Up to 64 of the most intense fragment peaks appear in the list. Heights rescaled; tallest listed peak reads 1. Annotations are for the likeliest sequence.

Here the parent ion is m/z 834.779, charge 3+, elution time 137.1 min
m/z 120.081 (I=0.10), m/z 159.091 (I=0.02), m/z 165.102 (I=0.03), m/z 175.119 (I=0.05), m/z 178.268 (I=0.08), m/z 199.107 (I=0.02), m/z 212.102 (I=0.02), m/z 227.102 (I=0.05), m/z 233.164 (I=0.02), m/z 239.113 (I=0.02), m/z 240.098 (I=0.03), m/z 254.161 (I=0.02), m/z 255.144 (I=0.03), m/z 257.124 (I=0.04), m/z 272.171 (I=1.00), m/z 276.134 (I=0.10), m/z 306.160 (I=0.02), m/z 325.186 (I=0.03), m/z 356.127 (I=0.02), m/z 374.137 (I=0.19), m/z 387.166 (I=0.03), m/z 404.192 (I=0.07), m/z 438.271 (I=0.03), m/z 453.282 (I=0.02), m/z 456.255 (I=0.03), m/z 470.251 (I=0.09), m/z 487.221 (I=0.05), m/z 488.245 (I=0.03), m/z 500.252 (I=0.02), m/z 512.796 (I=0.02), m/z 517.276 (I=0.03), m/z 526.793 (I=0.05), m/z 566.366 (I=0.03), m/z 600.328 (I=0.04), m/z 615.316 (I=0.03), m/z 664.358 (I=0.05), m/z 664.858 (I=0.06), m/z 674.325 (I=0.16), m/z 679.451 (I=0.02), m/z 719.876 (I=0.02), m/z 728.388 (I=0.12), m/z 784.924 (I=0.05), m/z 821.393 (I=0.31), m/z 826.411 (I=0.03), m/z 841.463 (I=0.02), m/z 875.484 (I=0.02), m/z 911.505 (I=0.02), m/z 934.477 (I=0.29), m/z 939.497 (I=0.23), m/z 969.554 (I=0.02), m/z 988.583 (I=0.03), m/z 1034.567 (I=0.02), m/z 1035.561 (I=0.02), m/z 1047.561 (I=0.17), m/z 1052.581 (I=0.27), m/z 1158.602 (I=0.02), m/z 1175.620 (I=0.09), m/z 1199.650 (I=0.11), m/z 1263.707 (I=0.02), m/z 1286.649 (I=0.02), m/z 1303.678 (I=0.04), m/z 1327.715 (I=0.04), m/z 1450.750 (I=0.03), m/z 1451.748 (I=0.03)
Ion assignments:
- imm. F, 120.081
- imm. W, 159.091
- y1, 175.119
- a2, 199.107
- int PN, 212.102
- b2, 227.102
- y2-H2O, 254.161
- y2-NH3, 255.144
- int QQ, 257.124
- y2, 272.171
- int FQ, 276.134
- int PNI, 325.186
- b3-H2O, 356.127
- b3, 374.137
- int FQQ, 404.192
- int PNII, 438.271
- int LKPN, 453.282
- b8^2+, 470.251
- b4, 487.221
- y4, 488.245
- int IFQQ, 517.276
- b9^2+, 526.793
- b10^2+, 600.328
- b5, 615.316
- b11^2+, 664.358
- b11^2+ 13C, 664.858
- y5, 674.325
- b12-NH3^2+, 719.876
- b12^2+, 728.388
- b13^2+, 784.924
- y6, 821.393
- b7, 826.411
- b14^2+, 841.463
- a8, 911.505
- y7, 934.477
- b8, 939.497
- b9-CH4SO, 988.583
- b9-H2O, 1034.567
- b9-NH3, 1035.561
- y8, 1047.561
- b9, 1052.581
- y9-NH3, 1158.602
- y9, 1175.620
- b10, 1199.650
- b11-CH4SO, 1263.707
- y10-NH3, 1286.649
- y10, 1303.678
- b11, 1327.715
- y11, 1450.750
- y11 13C, 1451.748
Matches:
- [+26.0157]-EAM[+15.9949]LKPNIIFQQLLFWTDPR | 65%
- other | 35%
Observed mass: 2501.315 Da

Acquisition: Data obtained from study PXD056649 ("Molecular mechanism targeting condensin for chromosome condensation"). The sample was sourced from Saccharomyces cerevisiae. The digesting enzyme was trypsin. The instrument in this experiment was Orbitrap Fusion Lumos.